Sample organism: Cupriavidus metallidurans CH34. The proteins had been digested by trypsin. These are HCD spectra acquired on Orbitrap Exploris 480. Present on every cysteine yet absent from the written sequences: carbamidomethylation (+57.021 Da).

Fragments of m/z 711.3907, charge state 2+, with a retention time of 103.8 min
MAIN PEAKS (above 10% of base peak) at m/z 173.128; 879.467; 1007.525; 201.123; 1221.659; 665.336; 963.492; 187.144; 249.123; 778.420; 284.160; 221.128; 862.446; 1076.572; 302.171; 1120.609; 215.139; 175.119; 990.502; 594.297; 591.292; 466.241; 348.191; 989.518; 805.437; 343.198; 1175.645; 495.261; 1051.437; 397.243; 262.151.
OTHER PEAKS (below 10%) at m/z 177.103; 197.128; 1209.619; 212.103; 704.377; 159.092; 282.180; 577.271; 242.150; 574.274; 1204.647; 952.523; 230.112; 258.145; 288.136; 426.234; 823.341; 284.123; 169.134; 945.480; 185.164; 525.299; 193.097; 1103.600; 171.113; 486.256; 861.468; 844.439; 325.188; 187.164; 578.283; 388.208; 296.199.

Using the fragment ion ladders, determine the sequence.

The precursor, m/z 711.3907 with charge state 2+, has neutral mass 1420.767 Da.

y series, read from the C-terminus, beginning at water plus a proton (19.018):
y1 175.119: +156.101 = R
y2 262.151: +87.032 = S
y4 466.241: +204.090 = a gap (could be F + G, in either order)
y5 594.297: +128.056 = Q
y6 665.336: +71.039 = A
y7 778.420: +113.084 = L/I
y8 879.467: +101.047 = T
y9 1007.525: +128.058 = Q
y10 1120.609: +113.084 = L/I
y11 1221.659: +101.050 = T
The whole peptide (MH+) lies 200.12 above the last y ion, matching a gap (could be L/I + S, or T + V, in either order)

Stepping through the b ions from the N-terminus, beginning from a proton (1.007):
b2 201.123: +200.116 = a gap (could be L/I + S, or T + V, in either order)
b3 302.171: +101.048 = T

Combined: <gap 200.116>TLQTLAQ<gap 204.090>SR. These steps give only the mass of each gap. Read L as L or I.

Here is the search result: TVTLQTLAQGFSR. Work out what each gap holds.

Gap 200.116 -> TV (200.116)
Gap 204.090 -> GF (204.090)
The whole peptide comes to 1420.767 Da, against 1420.767 measured.

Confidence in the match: high
Explained peaks:
| m/z | ion |
|---|---|
| 173.128 | a2 |
| 175.119 | y1 |
| 187.144 | int TL-CO |
| 197.128 | int TL-H2O |
| 201.123 | b2 |
| 212.103 | int QT-H2O |
| 215.139 | int TL |
| 230.112 | int QT |
| 242.150 | int LQ |
| 262.151 | y2 |
| 284.160 | b3-H2O |
| 302.171 | b3 |
| 325.188 | int TLQ-H2O |
| 343.198 | int TLQ |
| 397.243 | b4-H2O |
| 466.241 | y4 |
| 495.261 | y9-H2O++ |
| 525.299 | b5-H2O |
| 577.271 | y5-NH3 |
| 594.297 | y5 |
| 665.336 | y6 |
| 778.420 | y7 |
| 862.446 | y8-NH3 |
| 879.467 | y8 |
| 989.518 | y9-H2O |
| 990.502 | y9-NH3 |
| 1007.525 | y9 |
| 1120.609 | y10 |
| 1221.659 | y11 |
Probably co-isolated: TFVLTGTLPTMSR (2+, m/z 712.38): b2 249.123, b3 348.191, y5 591.292, y6 704.377, y9 963.492, y10 1076.572, y11 1175.645